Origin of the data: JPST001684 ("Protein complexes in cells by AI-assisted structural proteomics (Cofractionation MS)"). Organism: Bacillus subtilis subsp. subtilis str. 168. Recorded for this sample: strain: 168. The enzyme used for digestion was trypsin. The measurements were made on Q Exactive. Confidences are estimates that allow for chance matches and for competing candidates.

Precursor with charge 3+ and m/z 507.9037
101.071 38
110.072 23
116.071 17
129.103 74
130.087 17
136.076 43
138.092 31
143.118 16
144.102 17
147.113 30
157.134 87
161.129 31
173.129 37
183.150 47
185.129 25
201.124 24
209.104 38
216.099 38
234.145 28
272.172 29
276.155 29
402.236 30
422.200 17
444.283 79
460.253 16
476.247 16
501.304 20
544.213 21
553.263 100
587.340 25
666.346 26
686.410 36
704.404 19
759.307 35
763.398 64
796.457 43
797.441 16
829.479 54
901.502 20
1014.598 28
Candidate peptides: unidentified